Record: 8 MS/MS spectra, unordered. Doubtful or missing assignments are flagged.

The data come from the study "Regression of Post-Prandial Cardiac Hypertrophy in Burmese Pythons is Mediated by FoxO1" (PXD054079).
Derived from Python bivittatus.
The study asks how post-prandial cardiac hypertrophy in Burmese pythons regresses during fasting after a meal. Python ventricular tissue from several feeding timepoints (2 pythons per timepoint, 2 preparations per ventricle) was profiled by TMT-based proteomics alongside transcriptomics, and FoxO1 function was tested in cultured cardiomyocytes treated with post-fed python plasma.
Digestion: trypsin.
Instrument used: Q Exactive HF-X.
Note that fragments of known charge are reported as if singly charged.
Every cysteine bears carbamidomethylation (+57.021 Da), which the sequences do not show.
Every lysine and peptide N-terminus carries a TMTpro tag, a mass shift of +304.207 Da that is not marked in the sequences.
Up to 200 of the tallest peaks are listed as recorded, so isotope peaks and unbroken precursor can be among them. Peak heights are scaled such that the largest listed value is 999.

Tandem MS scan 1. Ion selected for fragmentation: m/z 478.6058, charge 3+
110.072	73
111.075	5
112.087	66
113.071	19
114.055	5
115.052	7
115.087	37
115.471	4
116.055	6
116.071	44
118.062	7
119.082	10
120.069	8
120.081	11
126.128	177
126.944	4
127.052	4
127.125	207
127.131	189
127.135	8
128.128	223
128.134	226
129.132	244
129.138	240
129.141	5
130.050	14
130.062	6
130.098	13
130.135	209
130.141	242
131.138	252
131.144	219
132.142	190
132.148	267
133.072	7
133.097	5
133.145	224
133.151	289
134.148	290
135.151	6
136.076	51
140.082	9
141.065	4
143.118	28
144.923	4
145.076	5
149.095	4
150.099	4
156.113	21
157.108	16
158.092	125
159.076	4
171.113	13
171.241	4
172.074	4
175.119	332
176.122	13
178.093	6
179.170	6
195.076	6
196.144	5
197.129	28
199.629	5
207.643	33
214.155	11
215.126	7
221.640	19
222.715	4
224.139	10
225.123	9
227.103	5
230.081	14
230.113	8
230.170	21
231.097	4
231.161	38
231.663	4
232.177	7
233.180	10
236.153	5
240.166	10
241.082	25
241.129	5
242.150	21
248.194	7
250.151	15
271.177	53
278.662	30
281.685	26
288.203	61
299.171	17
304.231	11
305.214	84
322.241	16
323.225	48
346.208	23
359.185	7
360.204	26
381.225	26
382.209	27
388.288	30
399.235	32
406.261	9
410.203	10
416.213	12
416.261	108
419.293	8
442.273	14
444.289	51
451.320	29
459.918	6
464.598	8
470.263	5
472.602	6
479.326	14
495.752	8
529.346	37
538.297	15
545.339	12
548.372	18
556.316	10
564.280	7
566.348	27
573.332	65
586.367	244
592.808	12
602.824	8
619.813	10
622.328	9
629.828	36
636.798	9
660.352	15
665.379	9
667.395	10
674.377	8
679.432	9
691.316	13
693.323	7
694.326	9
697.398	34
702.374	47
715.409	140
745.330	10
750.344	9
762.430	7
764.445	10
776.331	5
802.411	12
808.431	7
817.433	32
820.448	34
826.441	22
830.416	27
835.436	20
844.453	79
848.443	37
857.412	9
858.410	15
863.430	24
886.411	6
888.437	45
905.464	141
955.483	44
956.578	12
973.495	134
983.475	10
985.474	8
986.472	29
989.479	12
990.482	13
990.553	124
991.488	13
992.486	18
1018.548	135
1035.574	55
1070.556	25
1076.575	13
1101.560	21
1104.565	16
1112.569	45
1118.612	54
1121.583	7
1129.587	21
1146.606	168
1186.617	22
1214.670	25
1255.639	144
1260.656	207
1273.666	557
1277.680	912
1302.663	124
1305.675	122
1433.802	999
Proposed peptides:
1) REEEGIQLR: 50%
2) REEEGLQLR: 50%
The sequence fits with Ile and with Leu.
Annotated peaks, assuming the first:
112.087,imm(R-NH3)
126.128,reporter ion
127.125,reporter ion
127.131,reporter ion
127.135,reporter ion
128.128,reporter ion
128.134,reporter ion
129.132,reporter ion
129.138,reporter ion
129.141,reporter ion
130.135,reporter ion
130.141,reporter ion
131.138,reporter ion
131.144,reporter ion
132.142,reporter ion
132.148,reporter ion
133.145,reporter ion
133.151,reporter ion
134.148,reporter ion
135.151,reporter ion
157.108,y1-H2O
158.092,y1-NH3
175.119,y1
176.122,y1 isotope
231.161,b1++
231.663,b1++ isotope
271.177,y2-NH3
288.203,y2
299.171,int. GIQ
305.214,whole tag
360.204,b3++
399.235,y3-NH3
416.213,b4-NH3++
416.261,y3
472.602,prec-H2O+++
529.346,y4
573.332,b2-NH3
586.367,y5
697.398,y6-H2O
702.374,b3-NH3
715.409,y6
820.448,a4
826.441,y7-H2O
844.453,y7
848.443,b4
888.437,b5-NH3
905.464,b5
955.483,y8-H2O
973.495,y8
990.553,a6
1018.548,b6
1118.612,a7
1129.587,b7-NH3
1146.606,b7
1433.802,prec

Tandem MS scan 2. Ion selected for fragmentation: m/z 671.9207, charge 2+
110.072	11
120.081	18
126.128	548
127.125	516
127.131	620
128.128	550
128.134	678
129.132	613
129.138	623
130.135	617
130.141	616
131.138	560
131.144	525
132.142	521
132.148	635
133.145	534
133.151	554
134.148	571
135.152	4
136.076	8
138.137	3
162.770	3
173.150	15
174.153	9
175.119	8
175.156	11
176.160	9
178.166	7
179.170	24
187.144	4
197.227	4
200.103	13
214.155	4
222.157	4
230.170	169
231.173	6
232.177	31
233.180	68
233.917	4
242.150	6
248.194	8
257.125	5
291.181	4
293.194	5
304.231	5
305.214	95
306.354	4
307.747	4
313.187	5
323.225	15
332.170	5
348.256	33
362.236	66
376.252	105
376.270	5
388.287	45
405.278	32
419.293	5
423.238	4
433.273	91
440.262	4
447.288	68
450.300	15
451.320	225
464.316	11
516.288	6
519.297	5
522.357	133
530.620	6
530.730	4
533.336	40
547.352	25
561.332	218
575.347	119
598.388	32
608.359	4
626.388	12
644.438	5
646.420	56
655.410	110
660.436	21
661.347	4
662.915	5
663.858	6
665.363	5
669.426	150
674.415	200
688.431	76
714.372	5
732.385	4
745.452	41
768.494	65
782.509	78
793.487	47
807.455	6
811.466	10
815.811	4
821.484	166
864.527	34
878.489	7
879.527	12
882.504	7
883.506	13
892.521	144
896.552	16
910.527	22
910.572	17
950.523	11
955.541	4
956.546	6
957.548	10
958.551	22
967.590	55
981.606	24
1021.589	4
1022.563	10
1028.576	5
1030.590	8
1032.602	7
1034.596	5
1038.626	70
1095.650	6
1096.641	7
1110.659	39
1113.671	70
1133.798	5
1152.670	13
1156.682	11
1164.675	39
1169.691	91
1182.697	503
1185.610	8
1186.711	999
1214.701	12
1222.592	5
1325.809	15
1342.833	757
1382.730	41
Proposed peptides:
1) GAQLFAK: 99%
Annotated peaks:
120.081,imm(F)
126.128,reporter ion
127.125,reporter ion
127.131,reporter ion
128.128,reporter ion
128.134,reporter ion
129.132,reporter ion
129.138,reporter ion
130.135,reporter ion
130.141,reporter ion
131.138,reporter ion
131.144,reporter ion
132.142,reporter ion
132.148,reporter ion
133.145,reporter ion
133.151,reporter ion
134.148,reporter ion
135.152,reporter ion
305.214,whole tag
313.187,int. AQL
362.236,b1
405.278,a2
433.273,b2
451.320,y1
522.357,y2
533.336,a3
561.332,b3
646.420,a4
662.915,prec-H2O++
669.426,y3
674.415,b4
782.509,y4
793.487,a5
821.484,b5
864.527,a6
892.521,b6
910.572,y5
981.606,y6
1342.833,prec

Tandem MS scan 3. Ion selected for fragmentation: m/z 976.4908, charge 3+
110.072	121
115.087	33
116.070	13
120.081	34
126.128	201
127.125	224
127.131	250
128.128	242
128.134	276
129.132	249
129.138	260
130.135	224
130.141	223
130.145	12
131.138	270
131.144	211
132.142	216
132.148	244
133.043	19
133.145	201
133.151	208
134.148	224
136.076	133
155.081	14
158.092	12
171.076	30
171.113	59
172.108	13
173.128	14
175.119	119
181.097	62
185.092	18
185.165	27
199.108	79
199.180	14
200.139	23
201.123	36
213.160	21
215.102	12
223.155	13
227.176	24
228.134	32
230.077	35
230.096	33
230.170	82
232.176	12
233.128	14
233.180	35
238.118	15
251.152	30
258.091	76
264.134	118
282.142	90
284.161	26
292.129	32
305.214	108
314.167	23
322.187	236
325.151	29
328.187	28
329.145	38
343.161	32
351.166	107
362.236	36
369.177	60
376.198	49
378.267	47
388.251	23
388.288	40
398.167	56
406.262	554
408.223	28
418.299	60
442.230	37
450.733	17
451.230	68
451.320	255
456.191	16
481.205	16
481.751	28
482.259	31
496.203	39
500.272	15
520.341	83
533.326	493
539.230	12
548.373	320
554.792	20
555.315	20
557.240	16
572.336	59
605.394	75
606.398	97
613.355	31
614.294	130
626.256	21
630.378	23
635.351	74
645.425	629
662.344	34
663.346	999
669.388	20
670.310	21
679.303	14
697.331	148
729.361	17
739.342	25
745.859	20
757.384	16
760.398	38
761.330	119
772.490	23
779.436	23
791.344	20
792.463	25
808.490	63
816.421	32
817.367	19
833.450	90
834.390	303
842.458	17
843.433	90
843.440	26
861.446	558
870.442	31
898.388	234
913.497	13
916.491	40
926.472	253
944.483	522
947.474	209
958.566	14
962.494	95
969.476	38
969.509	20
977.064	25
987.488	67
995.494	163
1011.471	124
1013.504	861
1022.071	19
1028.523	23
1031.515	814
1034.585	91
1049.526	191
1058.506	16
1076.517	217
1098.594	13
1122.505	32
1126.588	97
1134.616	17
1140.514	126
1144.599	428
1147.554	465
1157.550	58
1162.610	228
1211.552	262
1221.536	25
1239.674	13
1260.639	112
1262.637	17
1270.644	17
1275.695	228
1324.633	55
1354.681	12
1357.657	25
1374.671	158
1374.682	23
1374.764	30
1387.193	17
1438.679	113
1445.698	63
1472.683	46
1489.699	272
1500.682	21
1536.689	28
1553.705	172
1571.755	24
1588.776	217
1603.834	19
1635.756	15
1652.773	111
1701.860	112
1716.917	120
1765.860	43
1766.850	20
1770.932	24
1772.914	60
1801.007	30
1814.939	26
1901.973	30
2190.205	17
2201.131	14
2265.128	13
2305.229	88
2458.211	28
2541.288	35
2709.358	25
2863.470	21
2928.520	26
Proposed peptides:
1) TPCPTTSLLVDNLAELHM(ox)YEFR: 99%
Annotated peaks:
110.072,imm(H)
120.081,imm(F)
126.128,reporter ion
127.125,reporter ion
127.131,reporter ion
128.128,reporter ion
128.134,reporter ion
129.132,reporter ion
129.138,reporter ion
130.135,reporter ion
130.141,reporter ion
130.145,reporter ion
131.138,reporter ion
131.144,reporter ion
132.142,reporter ion
132.148,reporter ion
133.043,imm(C(cam))
133.145,reporter ion
133.151,reporter ion
134.148,reporter ion
136.076,imm(Y)
158.092,y1-NH3
171.113,int. PT-CO
173.128,int. SL-CO
175.119,y1
181.097,int. PT-H2O
185.165,int. LV-CO
199.108,int. PT
199.180,int. LL-CO
200.139,int. NL-CO
201.123,int. SL
213.160,int. LV
215.102,int. VD
223.155,int. LH-CO
227.176,int. LL
228.134,int. NL
230.077,int. DN
230.096,int. PC-CO
251.152,int. LH
258.091,int. PC
305.214,whole tag
314.167,int. LAE
322.187,y2
328.187,int. LVD
329.145,int. VDN
343.161,int. DNL
378.267,a1
406.262,b1
442.230,int. LVDN
451.230,y3
456.191,int. PCPT
500.272,int. PTTSL
557.240,int. PCPTT
613.355,int. PTTSLL
614.294,y4
635.351,a3
663.346,b3
697.331,y5-CH4SO
760.398,b4
761.330,y5
833.450,a5
834.390,y6-CH4SO
843.433,b5-H2O
861.446,b5
898.388,y6
944.483,b6-H2O
947.474,y7-CH4SO
962.494,b6
1011.471,y7
1031.515,b7-H2O
1049.526,b7
1076.517,y8-CH4SO
1122.505,y8-H2O
1134.616,a8
1140.514,y8
1144.599,b8-H2O
1147.554,y9-CH4SO
1162.610,b8
1211.552,y9
1260.639,y10-CH4SO
1275.695,b9
1324.633,y10
1374.682,y11-CH4SO
1374.764,b10
1438.679,y11
1489.699,y12-CH4SO
1536.689,y12-NH3
1553.705,y12
1588.776,y13-CH4SO
1603.834,b12
1635.756,y13-NH3
1652.773,y13
1701.860,y14-CH4SO
1716.917,b13
1765.860,y14
1766.850,y14 isotope
1770.932,b14-NH3
1814.939,y15-CH4SO
1901.973,y16-CH4SO
2201.131,y19-CH4SO
2265.128,y19
2458.211,y21-CH4SO

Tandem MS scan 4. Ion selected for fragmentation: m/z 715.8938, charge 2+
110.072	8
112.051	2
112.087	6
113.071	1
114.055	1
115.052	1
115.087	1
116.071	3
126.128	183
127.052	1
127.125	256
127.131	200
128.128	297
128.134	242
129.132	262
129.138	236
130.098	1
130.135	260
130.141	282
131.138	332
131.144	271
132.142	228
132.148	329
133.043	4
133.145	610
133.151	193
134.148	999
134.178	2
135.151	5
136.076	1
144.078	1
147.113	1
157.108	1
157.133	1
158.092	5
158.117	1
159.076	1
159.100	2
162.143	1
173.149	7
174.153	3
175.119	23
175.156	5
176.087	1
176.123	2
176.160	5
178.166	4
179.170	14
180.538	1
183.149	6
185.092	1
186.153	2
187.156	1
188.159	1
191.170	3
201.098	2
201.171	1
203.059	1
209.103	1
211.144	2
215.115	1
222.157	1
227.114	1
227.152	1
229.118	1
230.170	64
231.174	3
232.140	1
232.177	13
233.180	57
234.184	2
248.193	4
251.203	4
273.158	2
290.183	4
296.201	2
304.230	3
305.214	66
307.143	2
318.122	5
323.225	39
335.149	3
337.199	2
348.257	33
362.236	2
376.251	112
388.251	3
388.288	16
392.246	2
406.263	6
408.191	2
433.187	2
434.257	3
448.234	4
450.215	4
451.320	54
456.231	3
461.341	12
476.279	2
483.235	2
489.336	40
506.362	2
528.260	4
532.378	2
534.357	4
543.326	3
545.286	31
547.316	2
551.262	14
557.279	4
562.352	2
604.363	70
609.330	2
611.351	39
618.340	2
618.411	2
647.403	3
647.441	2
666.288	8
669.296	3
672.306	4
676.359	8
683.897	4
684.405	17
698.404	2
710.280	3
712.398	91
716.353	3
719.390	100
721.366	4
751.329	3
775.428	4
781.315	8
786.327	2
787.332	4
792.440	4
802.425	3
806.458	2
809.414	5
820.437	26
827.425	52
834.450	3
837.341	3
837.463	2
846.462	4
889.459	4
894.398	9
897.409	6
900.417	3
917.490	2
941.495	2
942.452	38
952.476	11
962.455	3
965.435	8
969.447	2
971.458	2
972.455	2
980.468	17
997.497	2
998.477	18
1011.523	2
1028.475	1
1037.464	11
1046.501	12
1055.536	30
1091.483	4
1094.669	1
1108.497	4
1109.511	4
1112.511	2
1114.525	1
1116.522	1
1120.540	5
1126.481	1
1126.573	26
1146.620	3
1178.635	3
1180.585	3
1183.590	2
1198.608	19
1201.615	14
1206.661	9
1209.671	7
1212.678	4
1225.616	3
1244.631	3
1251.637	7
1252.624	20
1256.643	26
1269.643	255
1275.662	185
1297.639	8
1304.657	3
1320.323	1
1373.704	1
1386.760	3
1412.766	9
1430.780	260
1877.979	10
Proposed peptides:
1) AIDDTCK: 99%
Annotated peaks:
126.128,reporter ion
127.125,reporter ion
127.131,reporter ion
128.128,reporter ion
128.134,reporter ion
129.132,reporter ion
129.138,reporter ion
130.135,reporter ion
130.141,reporter ion
131.138,reporter ion
131.144,reporter ion
132.142,reporter ion
132.148,reporter ion
133.043,imm(C(cam))
133.145,reporter ion
133.151,reporter ion
134.148,reporter ion
135.151,reporter ion
305.214,whole tag
348.257,a1
376.251,b1
451.320,y1
461.341,a2
489.336,b2
604.363,b3
611.351,y2
712.398,y3
719.390,b4
792.440,a5
802.425,b5-H2O
809.414,y4-H2O
820.437,b5
827.425,y4
942.452,y5
952.476,a6
962.455,b6-H2O
980.468,b6
1055.536,y6
1430.780,prec

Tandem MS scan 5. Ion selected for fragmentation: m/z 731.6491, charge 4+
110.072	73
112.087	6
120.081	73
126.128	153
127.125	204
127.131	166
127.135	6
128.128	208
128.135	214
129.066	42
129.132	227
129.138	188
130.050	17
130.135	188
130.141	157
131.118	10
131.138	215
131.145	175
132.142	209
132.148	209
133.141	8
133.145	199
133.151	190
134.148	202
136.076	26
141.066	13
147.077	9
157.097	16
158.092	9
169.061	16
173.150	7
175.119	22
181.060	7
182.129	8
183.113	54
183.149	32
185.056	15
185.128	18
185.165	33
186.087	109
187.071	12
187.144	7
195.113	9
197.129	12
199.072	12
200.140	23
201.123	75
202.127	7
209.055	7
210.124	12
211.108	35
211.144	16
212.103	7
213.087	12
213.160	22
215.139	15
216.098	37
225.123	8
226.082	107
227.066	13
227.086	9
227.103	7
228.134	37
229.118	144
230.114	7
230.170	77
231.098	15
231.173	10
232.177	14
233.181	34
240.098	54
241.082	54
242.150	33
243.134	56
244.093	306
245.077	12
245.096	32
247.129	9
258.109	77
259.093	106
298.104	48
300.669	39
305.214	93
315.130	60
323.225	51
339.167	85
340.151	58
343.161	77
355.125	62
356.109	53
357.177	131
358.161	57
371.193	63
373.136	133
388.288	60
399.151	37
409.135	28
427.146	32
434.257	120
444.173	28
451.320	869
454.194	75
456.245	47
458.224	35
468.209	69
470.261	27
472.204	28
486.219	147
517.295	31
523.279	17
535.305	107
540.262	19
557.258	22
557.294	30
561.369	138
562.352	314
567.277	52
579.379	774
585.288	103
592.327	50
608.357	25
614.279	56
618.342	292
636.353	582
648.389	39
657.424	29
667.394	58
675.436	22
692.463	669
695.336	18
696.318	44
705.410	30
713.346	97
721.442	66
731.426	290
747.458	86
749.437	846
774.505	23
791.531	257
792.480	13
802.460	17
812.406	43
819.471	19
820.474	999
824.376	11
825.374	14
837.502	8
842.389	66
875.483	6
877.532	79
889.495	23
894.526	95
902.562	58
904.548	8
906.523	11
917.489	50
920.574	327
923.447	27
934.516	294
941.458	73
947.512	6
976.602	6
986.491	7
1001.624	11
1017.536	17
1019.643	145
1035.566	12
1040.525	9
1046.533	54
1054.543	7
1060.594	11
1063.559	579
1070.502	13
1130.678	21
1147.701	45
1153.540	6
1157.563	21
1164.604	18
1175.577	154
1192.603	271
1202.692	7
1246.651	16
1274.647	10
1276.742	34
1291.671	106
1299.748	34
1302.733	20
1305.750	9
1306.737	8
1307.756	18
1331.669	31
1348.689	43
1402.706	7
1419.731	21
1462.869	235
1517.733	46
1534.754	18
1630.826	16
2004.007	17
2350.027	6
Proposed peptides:
1) ETTLANEEVGADLEQVEVLQK: 99%
Annotated peaks:
126.128,reporter ion
127.125,reporter ion
127.131,reporter ion
127.135,reporter ion
128.128,reporter ion
128.135,reporter ion
129.066,int. GA
129.132,reporter ion
129.138,reporter ion
130.135,reporter ion
130.141,reporter ion
131.138,reporter ion
131.145,reporter ion
132.142,reporter ion
132.148,reporter ion
133.141,reporter ion
133.145,reporter ion
133.151,reporter ion
134.148,reporter ion
157.097,int. VG
158.092,int. AN-CO
185.128,int. LA
185.165,int. VL-CO
186.087,int. AN
187.071,int. AD
187.144,int. TL-CO
197.129,int. TL-H2O
200.140,int. QV-CO
201.123,int. EV-CO
202.127,int. EV-CO isotope
211.108,int. EV-H2O
213.160,int. VL
215.139,int. TL
216.098,int. NE-CO
225.123,int. LE-H2O
226.082,int. NE-H2O
227.086,int. NE-H2O isotope
228.134,int. QV
229.118,int. EV
230.114,int. EQ-CO
231.098,int. EE-CO
240.098,int. EQ-H2O
241.082,int. EE-H2O
242.150,int. LQ
243.134,int. LE
244.093,int. NE
245.096,int. NE isotope
258.109,int. EQ
259.093,int. EE
305.214,whole tag
315.130,int. ANE
339.167,int. EQV-H2O
340.151,int. EEV-H2O
343.161,int. VGAD
355.125,int. NEE-H2O
357.177,int. EQV
358.161,int. EEV
371.193,int. LEQ
373.136,int. NEE
434.257,b1
444.173,int. ANEE
451.320,y1
456.245,int. QVEV
470.261,int. LEQV
472.204,int. NEEV
486.219,int. DLEQ
517.295,b2-H2O
535.305,b2
561.369,y2-H2O
562.352,y2-NH3
579.379,y2
608.357,a3
618.342,b3-H2O
636.353,b3
675.436,y3-NH3
692.463,y3
721.442,a4
749.437,b4
774.505,y4-NH3
791.531,y4
792.480,a5
802.460,b5-H2O
820.474,b5
902.562,y5-H2O
906.523,a6
917.489,b6-NH3
920.574,y5
934.516,b6
1001.624,y6-H2O
1019.643,y6
1035.566,a7
1046.533,b7-NH3
1063.559,b7
1130.678,y7-NH3
1147.701,y7
1164.604,a8
1175.577,b8-NH3
1192.603,b8
1274.647,b9-NH3
1276.742,y8
1291.671,b9
1331.669,b10-NH3
1348.689,b10
1402.706,b11-NH3
1419.731,b11
1517.733,b12-NH3
1534.754,b12
1630.826,b13-NH3
2004.007,b16

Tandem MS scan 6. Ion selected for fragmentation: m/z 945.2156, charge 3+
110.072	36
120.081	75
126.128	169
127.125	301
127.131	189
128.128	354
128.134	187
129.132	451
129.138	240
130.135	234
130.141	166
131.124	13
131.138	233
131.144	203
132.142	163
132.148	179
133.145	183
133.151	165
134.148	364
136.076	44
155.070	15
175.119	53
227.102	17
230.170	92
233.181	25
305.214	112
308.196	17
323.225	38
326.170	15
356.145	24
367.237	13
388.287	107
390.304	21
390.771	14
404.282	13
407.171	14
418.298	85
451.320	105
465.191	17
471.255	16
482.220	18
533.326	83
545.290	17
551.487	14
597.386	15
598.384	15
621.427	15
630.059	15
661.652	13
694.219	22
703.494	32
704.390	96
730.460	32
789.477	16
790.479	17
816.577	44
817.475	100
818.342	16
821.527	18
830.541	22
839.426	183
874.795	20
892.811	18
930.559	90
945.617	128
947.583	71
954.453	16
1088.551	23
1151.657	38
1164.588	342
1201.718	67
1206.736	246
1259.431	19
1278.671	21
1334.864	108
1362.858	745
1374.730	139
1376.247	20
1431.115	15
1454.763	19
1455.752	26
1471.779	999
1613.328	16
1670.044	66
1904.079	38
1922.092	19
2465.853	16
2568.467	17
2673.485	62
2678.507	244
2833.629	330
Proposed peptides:
1) LDGNLLKPPIPLDLMLCFR: 99%
Annotated peaks:
120.081,imm(F)
126.128,reporter ion
127.125,reporter ion
127.131,reporter ion
128.128,reporter ion
128.134,reporter ion
129.132,reporter ion
129.138,reporter ion
130.135,reporter ion
130.141,reporter ion
131.138,reporter ion
131.144,reporter ion
132.142,reporter ion
132.148,reporter ion
133.145,reporter ion
133.151,reporter ion
134.148,reporter ion
175.119,y1
305.214,whole tag
308.196,int. PPI
326.170,int. PLD
390.304,a1
418.298,b1
465.191,y3-NH3
482.220,y3
533.326,b2
704.390,b4
730.460,b8++
789.477,a5
817.475,b5
839.426,y6
930.559,b6
954.453,y7
1164.588,y9
1334.864,a7
1362.858,b7
1374.730,y11
1454.763,y12-NH3
1455.752,y12-NH3 isotope
1471.779,y12
1670.044,b10
1904.079,y13
2833.629,prec

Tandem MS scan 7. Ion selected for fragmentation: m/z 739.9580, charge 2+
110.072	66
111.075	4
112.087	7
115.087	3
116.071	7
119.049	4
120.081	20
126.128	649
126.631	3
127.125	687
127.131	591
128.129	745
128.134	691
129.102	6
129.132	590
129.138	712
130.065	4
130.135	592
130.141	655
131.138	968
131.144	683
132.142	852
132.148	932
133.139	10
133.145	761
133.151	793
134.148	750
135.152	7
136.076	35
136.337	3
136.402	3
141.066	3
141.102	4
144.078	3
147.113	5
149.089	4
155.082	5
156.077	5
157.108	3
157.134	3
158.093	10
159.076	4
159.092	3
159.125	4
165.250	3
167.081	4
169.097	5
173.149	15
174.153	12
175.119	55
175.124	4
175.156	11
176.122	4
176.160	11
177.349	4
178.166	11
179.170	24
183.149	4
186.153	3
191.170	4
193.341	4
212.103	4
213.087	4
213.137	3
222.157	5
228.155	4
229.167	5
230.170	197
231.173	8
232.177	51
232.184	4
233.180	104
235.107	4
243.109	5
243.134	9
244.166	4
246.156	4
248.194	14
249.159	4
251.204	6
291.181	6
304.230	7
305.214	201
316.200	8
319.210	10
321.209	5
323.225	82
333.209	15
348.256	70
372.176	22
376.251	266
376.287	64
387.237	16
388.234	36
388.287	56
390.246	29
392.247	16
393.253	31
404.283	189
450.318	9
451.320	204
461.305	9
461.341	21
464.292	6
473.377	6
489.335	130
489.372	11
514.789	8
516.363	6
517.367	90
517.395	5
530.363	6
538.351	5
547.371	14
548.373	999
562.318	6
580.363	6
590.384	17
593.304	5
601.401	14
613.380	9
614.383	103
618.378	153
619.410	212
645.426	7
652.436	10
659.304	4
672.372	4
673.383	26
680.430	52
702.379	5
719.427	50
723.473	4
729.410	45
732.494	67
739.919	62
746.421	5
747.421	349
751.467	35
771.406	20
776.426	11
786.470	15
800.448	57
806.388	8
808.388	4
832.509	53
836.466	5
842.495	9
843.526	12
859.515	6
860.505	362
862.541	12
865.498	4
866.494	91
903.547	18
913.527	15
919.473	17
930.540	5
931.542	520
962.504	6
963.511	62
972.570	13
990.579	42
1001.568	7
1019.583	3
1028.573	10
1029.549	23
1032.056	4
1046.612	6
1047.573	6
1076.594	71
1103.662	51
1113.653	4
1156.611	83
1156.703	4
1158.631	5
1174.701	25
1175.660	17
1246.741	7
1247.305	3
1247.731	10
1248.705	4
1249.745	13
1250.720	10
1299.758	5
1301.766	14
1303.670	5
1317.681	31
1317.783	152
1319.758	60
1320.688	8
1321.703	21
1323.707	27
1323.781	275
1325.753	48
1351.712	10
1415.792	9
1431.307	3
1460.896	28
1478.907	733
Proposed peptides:
1) ALEELAPK: 99%
Annotated peaks:
126.128,reporter ion
127.125,reporter ion
127.131,reporter ion
128.129,reporter ion
128.134,reporter ion
129.132,reporter ion
129.138,reporter ion
130.135,reporter ion
130.141,reporter ion
131.138,reporter ion
131.144,reporter ion
132.142,reporter ion
132.148,reporter ion
133.139,reporter ion
133.145,reporter ion
133.151,reporter ion
134.148,reporter ion
135.152,reporter ion
141.102,int. AP-CO
169.097,int. AP
243.134,int. LE
305.214,whole tag
348.256,a1
372.176,int. LEE
376.251,b1
451.320,y1
461.341,a2
489.335,b2
530.363,y2-H2O
548.373,y2
590.384,a3
601.401,y3-H2O
618.378,b3
619.410,y3
719.427,a4
729.410,b4-H2O
732.494,y4
747.421,b4
832.509,a5
842.495,b5-H2O
843.526,y5-H2O
860.505,b5
903.547,a6
913.527,b6-H2O
931.542,b6
972.570,y6-H2O
990.579,y6
1103.662,y7
1478.907,prec

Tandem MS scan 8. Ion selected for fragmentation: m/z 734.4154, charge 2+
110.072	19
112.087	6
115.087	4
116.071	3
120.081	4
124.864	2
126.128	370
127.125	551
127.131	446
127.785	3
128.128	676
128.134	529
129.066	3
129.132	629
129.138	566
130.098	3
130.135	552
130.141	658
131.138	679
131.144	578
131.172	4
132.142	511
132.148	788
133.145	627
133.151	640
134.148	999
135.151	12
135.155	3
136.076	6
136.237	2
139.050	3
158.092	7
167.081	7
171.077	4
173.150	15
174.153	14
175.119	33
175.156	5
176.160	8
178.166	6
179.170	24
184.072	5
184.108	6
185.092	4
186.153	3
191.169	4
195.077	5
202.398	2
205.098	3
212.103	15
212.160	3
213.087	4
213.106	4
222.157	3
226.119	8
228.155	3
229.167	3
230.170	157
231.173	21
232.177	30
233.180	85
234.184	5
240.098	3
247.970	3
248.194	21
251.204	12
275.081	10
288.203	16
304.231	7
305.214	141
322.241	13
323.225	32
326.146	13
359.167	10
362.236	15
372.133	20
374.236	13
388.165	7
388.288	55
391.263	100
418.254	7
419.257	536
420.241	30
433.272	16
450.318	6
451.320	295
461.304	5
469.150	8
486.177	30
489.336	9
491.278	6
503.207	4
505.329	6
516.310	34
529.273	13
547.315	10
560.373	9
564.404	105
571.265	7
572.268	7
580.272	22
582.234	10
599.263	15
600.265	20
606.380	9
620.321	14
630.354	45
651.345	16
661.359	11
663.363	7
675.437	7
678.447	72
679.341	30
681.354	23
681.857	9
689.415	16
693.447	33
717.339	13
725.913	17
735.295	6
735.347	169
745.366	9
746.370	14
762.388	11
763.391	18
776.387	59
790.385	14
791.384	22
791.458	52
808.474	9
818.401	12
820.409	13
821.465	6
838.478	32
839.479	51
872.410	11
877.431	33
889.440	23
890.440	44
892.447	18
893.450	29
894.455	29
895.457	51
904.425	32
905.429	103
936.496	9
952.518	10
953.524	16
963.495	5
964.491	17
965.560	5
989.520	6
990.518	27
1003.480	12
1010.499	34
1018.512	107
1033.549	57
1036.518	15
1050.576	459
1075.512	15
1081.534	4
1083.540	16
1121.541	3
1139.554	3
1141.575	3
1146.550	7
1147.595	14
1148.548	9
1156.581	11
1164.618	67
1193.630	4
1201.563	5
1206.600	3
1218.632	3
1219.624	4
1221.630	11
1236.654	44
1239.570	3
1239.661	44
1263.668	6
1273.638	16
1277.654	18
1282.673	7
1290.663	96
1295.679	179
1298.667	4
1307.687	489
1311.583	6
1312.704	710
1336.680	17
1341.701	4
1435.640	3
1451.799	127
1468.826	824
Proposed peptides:
1) NPNCNLK: 99%
Annotated peaks:
126.128,reporter ion
127.125,reporter ion
127.131,reporter ion
128.128,reporter ion
128.134,reporter ion
129.132,reporter ion
129.138,reporter ion
130.135,reporter ion
130.141,reporter ion
131.138,reporter ion
131.144,reporter ion
132.142,reporter ion
132.148,reporter ion
133.145,reporter ion
133.151,reporter ion
134.148,reporter ion
135.151,reporter ion
135.155,reporter ion
305.214,whole tag
391.263,a1
419.257,b1
451.320,y1
516.310,b2
564.404,y2
630.354,b3
678.447,y3
762.388,a4
790.385,b4
838.478,y4
904.425,b5
952.518,y5